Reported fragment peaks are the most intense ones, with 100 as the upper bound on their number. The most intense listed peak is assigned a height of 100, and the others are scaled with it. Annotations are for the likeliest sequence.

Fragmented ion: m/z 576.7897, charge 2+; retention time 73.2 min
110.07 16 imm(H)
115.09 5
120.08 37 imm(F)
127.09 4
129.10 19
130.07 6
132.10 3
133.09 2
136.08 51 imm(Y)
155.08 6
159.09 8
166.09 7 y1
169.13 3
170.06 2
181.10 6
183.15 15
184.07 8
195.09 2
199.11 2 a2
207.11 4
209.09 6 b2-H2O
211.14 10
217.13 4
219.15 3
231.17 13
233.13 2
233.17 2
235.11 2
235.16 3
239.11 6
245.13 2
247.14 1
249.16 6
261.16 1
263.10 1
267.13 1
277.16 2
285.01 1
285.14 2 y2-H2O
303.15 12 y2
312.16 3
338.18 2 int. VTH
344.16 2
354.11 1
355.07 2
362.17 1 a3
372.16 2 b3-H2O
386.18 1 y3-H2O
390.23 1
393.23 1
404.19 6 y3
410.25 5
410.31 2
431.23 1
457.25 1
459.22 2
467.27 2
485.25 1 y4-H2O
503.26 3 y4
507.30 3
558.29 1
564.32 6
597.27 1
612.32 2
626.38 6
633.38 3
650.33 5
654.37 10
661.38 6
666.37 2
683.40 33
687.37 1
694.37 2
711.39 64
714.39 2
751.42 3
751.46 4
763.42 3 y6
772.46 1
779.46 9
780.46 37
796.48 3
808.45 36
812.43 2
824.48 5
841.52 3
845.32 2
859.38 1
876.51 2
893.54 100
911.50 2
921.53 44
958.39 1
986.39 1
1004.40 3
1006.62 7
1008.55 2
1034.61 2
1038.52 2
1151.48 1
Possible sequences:
  EPYLFVTHF (secure)
Mods: none | Formula: C58H77N11O14 | Theoretical neutral mass: 1151.5651 Da | Error: -0.3 ppm | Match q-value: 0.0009 | From protein: Citron Rho-interacting kinase (CIT, O14578) | Organism: Homo sapiens | Neutral mass: 1151.565 Da

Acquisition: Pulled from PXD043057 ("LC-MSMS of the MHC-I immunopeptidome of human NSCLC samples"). In terms of species, the sample is from Homo sapiens. Data were acquired on peptides that had not been treated with a protease. The mass spectrometer used for acquisition was orbitrap.